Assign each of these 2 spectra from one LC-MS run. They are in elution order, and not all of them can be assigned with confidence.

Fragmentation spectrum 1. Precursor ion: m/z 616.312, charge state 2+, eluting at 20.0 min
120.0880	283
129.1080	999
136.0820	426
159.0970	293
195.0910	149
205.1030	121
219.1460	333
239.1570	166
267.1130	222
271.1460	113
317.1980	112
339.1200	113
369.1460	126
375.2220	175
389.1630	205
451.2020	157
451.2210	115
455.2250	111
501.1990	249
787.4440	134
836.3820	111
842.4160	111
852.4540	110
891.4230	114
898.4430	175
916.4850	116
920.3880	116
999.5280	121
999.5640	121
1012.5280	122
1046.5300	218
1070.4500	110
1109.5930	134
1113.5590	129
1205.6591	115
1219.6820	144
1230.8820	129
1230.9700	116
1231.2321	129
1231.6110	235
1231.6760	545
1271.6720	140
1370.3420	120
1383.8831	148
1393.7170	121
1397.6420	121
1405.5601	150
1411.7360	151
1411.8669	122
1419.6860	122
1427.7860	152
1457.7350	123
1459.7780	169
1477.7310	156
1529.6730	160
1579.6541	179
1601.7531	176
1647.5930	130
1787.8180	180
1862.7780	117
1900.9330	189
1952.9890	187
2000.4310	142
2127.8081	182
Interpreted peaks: nothing assigned
Top hit: no peptide assigned

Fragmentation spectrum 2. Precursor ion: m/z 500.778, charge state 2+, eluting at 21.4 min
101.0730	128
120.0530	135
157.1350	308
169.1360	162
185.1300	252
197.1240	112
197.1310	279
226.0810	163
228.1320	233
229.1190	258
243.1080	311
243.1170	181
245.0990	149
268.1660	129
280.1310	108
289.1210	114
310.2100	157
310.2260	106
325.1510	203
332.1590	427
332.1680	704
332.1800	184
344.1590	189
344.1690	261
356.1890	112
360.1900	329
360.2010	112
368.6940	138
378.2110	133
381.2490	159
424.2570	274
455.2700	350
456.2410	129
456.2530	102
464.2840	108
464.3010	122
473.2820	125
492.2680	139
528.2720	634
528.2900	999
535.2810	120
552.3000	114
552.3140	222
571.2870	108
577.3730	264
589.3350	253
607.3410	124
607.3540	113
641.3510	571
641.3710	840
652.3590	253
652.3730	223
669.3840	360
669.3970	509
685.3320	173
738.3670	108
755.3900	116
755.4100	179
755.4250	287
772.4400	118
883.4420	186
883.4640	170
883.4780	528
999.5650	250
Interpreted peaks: nothing assigned
Top hit: not identified

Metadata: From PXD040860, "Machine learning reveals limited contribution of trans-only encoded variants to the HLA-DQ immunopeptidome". The sample was taken from Homo sapiens. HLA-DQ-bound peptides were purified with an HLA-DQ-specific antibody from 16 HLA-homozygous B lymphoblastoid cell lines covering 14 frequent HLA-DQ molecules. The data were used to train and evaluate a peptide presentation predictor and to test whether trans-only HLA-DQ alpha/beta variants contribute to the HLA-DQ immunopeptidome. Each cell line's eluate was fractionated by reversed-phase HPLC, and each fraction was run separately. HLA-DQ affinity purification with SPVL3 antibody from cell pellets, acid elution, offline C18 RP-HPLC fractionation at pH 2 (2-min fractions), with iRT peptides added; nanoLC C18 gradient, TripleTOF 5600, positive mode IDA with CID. Recorded for this sample: run type: fraction series; strain: IHW09084; material: HLA-homozygous B lymphoblastoid cells; medium: RPMI with 15% fetal bovine serum and sodium pyruvate; extract: HLA-DQ-bound peptides (SPVL3 antibody affinity eluate); fraction: RP-HPLC fraction 23. Undigested sample; no protease applied. Instrument: TripleTOF 5600.